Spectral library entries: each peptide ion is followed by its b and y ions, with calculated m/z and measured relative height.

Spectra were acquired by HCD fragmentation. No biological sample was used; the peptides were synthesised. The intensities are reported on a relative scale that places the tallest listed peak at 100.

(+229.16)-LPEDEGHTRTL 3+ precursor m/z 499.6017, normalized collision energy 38
132.102	6	y1
233.150	4	y2
314.182	21	y5 2+
342.693	12	y6 2+
343.254	100	b1
389.251	8	y3
407.213	3	y7 2+
440.307	2	b2
464.728	2	y8 2+
490.298	38	y4
504.253	2	b7 2+
569.350	15	b3
577.775	3	y10 2+
627.357	10	y5
684.377	46	b4
813.419	8	y7
870.441	7	b6
928.448	3	y8
1057.491	1	y9

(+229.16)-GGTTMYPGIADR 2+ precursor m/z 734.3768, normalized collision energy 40
175.119	100	y1
287.192	9	b1
290.146	6	y2
344.213	8	b2
361.183	8	y3
445.261	14	b3
474.267	6	y4
531.289	4	y5
546.308	47	b4
628.341	31	y6
677.349	72	b5
791.405	9	y7
840.412	36	b6
922.445	7	y8
937.465	1	b7
994.487	16	b8
1023.493	6	y9
1107.571	2	b9
1124.541	2	y10
1181.562	4	y11

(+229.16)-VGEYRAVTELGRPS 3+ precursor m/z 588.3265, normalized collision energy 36
203.103	44	y2
329.239	9	b1
386.260	7	b2
416.225	8	y4
417.737	23	b5 2+
453.256	4	b6 2+
502.790	3	b7 2+
515.303	79	b3
529.309	23	y5
543.307	2	y10 2+
553.314	14	b8 2+
617.835	35	b9 2+
624.838	100	y11 2+
658.352	10	y6
674.377	13	b10 2+
678.366	7	b4
702.888	17	b11 2+
717.870	11	y13 2+
759.400	28	y7
858.468	7	y8
929.505	12	y9

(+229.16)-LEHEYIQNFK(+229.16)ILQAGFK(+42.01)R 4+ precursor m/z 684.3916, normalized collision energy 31
305.182	22	b3 2+
369.703	84	b4 2+
451.234	100	b5 2+
472.297	17	b2
507.777	26	b6 2+
549.314	15	y4
571.806	20	b7 2+
587.663	14	b10 3+
609.356	23	b3
620.352	27	y5
625.357	19	b11 3+
628.827	11	b8 2+
666.422	14	y9 2+
738.398	26	b4
739.956	17	y10 2+
748.410	34	y6
796.977	46	y11 2+
861.007	43	y12 2+
861.494	96	y7
901.462	13	b5
917.549	21	y13 2+
974.578	15	y8
999.080	14	y14 2+

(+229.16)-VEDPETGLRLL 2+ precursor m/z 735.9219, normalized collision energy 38
245.186	3	y2
329.239	15	b1
401.287	2	y3
458.281	15	b2
514.371	1	y4
571.393	3	y5
573.308	100	b3
613.833	11	b9 2+
670.361	3	b4
672.440	14	y6
799.404	10	b5
898.536	89	y8
957.473	7	b7
1013.563	3	y9
1070.557	2	b8
1142.605	3	y10

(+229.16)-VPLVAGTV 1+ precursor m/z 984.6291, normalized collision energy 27
329.239	90	b1
347.193	3	y4
426.291	4	b2
446.261	3	y5
539.375	24	b3
638.444	60	b4
656.398	100	y7
709.481	47	b5
766.502	15	b6
867.550	28	b7

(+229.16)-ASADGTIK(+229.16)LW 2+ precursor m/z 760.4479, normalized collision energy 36
205.097	1	y1
301.207	31	b1
318.181	2	y2
388.239	21	b2
459.276	14	b3
574.303	90	b4
601.861	100	b8 2+
631.325	11	b5
658.403	45	b9 2+
675.439	33	y3
732.373	38	b6
788.523	11	y4
845.457	26	b7
889.571	4	y5
946.592	46	y6
1061.619	11	y7
1132.656	10	y8
1202.714	1	b8
1219.688	15	y9

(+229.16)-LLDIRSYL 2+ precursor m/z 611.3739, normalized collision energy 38
132.102	2	y1
295.165	4	y2
343.254	14	b1
420.779	11	b5 2+
456.338	8	b2
464.295	4	b6 2+
538.298	20	y4
545.827	3	b7 2+
571.365	100	b3
651.382	93	y5
684.449	5	b4
766.409	4	y6
879.493	6	y7